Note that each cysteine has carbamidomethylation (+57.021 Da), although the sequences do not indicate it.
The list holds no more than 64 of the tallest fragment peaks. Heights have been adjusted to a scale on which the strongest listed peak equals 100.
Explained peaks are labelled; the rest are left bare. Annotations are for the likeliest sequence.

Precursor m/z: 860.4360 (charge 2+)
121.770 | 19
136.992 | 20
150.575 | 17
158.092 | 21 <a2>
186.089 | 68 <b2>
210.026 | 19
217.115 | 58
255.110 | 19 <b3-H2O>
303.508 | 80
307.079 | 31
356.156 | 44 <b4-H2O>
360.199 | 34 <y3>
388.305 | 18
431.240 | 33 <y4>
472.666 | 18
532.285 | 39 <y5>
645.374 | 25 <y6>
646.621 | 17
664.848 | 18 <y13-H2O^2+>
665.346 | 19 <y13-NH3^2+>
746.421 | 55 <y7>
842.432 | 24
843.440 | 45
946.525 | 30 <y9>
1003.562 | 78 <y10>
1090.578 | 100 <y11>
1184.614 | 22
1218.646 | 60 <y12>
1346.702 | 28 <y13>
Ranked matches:
1. NASTQQSGSITLTAGQR - 99%
Elemental formula: C68H118N24O28 | Monoisotopic mass: 1718.8547 Da | Error: +1.6 ppm | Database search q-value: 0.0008 | Source protein: Fibronectin type III domain-containing protein (KB449_08990, A0ABT6TE32) | Location: 1101-1117 | Measured neutral mass: 1718.857 Da

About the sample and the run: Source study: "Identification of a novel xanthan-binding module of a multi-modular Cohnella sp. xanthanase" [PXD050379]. The sample is from Cohnella sp. Proteins were digested with trypsin. Acquired on Q Exactive HF with HCD.